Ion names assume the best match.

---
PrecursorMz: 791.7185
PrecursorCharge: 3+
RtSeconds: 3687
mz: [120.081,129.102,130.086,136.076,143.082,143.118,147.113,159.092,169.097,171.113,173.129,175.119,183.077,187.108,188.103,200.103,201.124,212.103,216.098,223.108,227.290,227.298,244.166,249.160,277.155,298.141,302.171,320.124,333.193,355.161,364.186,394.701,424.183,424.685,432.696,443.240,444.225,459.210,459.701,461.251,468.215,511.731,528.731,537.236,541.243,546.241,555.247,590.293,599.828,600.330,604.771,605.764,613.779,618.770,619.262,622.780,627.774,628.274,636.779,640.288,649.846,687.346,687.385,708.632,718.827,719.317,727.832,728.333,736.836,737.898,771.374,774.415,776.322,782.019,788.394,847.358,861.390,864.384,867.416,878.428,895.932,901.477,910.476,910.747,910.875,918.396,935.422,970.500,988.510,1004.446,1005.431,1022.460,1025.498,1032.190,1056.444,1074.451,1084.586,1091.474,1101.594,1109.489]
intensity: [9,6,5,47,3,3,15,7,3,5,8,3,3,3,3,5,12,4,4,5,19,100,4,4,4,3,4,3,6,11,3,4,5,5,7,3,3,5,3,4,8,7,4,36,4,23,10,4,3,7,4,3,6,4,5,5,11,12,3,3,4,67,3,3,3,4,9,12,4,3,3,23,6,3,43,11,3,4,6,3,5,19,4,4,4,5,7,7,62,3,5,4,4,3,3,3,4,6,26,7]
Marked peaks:
147.113 y1 +K
333.193 y2 +W
461.251 y3 +Q
590.293 y4 +E
687.346 y5 +P
788.394 y6 +T
394.701 y6^2
901.477 y7 +L
988.510 y8 +S
1101.594 y9 +L
216.098 b2 +QS
864.384 b7
432.696 b7^2
935.422 b8 +A
468.215 b8^2
1022.460 b9 +S
511.731 b9^2
1109.489 b10 +S
555.247 b10^2
636.779 b11^2 +Y
736.836 b13^2 +LS
129.102 y1-H2O
130.086 y1-NH3
443.240 y3-H2O
444.225 y3-NH3
771.374 y6-NH3
970.500 y8-H2O
776.322 b6-NH3
847.358 b7-NH3
424.183 b7-NH3^2
918.396 b8-NH3
459.210 b8-H2O^2
459.701 b8-NH3^2
1004.446 b9-H2O
1005.431 b9-NH3
1091.474 b10-H2O
546.241 b10-H2O^2
627.774 b11-H2O^2
727.832 b13-H2O^2
188.103 a2
143.082 internal-AA
173.129 internal-LS-CO
201.124 internal-LS
249.160 internal-YL-CO
277.155 internal-YL
302.171 internal-SLT
355.161 internal-PEQ
364.186 internal-SYL
541.243 internal-PEQW
136.076 imm Y
159.092 imm W
628.274 b11-H2O^2+i
728.333 b13-H2O^2+i
Interpretation: QSNNK[Carboxymethyl]YAASSYLSLTPEQWK - likely, 70%
Neutral mass: 2372.134 Da

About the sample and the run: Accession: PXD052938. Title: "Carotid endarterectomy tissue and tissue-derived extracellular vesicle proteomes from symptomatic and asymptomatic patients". The origin of the sample is Homo sapiens. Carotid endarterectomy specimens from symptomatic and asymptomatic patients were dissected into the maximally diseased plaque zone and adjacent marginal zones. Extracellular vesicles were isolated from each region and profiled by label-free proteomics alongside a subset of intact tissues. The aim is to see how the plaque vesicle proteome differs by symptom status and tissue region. Proteins were subjected to digestion with trypsin. Fragmentation was carried out by HCD, with Orbitrap Exploris 480 as the instrument.